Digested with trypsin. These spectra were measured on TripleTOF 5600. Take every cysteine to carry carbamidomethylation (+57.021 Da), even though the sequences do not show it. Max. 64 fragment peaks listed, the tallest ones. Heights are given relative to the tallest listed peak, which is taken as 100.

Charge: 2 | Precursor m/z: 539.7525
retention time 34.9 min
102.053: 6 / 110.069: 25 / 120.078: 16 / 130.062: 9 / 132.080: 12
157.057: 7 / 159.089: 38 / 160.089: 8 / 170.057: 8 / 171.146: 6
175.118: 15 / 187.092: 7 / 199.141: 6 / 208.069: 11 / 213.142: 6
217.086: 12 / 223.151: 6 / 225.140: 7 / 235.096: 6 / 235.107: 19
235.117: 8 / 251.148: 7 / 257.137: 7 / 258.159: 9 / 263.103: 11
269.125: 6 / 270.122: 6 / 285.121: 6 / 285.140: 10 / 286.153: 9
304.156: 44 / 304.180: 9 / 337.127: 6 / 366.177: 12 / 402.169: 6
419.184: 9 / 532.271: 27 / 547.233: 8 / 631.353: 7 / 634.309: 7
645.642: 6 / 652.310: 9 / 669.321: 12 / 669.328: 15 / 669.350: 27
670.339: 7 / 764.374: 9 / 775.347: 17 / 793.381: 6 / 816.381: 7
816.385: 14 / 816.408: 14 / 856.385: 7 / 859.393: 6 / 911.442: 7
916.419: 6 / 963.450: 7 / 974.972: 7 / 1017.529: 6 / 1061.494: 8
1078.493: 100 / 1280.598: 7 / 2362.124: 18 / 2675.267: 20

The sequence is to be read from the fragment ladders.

The uncharged mass of the precursor at m/z 539.7525 (2+) is 1077.490 Da.

y-ion series, C-terminus onward, starting at 19.018 (water plus a proton):
y1 175.118: +156.100 = R
y2 304.156: +129.038 = E
y3 419.184: +115.028 = D
y4 532.271: +113.087 = L/I
y5 669.328: +137.057 = H
y6 816.408: +147.080 = F
The whole peptide (MH+) lies 262.09 above the last y ion, matching a gap consistent with D + F, or M + M

Starting from a proton (1.007), the b series reads from the N-terminus:
b2 263.103: +262.096 = a gap consistent with D + F, or M + M
b4 547.233: +284.130 = a gap consistent with F + H
b6 775.347: +228.114 = a gap consistent with D + L/I, or E + V
Mass difference, last b ion to MH+ minus H2O: 285.14 = a gap consistent with E + R, or V + W

What the steps support is [262.096]FHLDER; they leave the rest open. Leu and Ile weigh the same, so both are written L.

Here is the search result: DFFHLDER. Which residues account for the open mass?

262.096: DF, 262.095 by calculation
The whole peptide comes to 1077.488 Da, against 1077.490 measured.

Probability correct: 0.99
Fragment ions:
1078.493 prec
304.156 y2
532.271 y4
110.069 immonium H
235.107 a2
775.347 b6
120.078 immonium F
175.118 y1
669.328 y5
816.408 y6
366.177 internal HLD
263.103 b2
419.184 y3
286.153 y2-H2O
652.310 y5-NH3
547.233 b4
963.450 y7
402.169 y3-NH3
102.053 immonium E